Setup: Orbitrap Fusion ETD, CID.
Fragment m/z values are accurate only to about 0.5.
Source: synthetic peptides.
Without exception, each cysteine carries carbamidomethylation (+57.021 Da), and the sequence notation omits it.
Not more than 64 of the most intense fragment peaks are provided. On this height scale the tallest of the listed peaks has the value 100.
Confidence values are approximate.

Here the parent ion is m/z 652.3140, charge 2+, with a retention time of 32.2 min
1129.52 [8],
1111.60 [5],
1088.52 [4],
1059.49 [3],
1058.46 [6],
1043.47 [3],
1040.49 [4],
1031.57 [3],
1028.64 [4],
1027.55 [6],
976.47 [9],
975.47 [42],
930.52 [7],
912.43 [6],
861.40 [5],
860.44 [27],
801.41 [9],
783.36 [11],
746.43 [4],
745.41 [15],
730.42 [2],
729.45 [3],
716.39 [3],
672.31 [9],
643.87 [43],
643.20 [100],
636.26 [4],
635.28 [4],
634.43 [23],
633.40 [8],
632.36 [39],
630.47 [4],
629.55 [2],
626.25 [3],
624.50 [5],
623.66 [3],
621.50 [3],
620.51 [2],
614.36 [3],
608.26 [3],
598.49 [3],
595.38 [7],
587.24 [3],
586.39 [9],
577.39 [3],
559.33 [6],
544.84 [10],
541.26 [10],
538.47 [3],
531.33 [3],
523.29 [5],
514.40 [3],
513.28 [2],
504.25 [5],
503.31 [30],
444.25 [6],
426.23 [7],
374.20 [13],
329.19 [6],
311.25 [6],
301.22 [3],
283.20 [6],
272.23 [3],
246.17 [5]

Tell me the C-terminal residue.
R, that is, arginine.

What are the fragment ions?
246.17 -> y2 +AR, 374.20 -> y3 +Q, 503.31 -> y4 +E, 632.36 -> y5 +E, 745.41 -> y6 +L, 860.44 -> y7 +D, 975.47 -> y8 +D, 1088.52 -> y9 +L, 544.84 -> y9++, 595.38 -> y10++ +T, 329.19 -> b4, 444.25 -> b5 +D, 559.33 -> b6 +D, 672.31 -> b7 +L, 801.41 -> b8 +E, 930.52 -> b9 +E, 1058.46 -> b10 +Q, 1129.52 -> b11 +A, 614.36 -> y5-H2O, 586.39 -> y10-H2O++, 311.25 -> b4-H2O, 426.23 -> b5-H2O, 541.26 -> b6-H2O, 783.36 -> b8-H2O, 912.43 -> b9-H2O, 1040.49 -> b10-H2O, 1111.60 -> b11-H2O, 301.22 -> a4, 643.20 -> precursor-H2O++, 504.25 -> y4 M+1, 633.40 -> y5 M+1, 746.43 -> y6 M+1, 861.40 -> y7 M+1, 976.47 -> y8 M+1, 1059.49 -> b10 M+1

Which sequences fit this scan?
GGTLDDLEEQAR
Certainty: 0.99

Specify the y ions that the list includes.
y2, y3, y4, y5, y6, y7, y8, y9 and y10.

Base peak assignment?
Ion: precursor-H2O++. m/z: 643.20. Corresponds to the whole peptide after loss of water.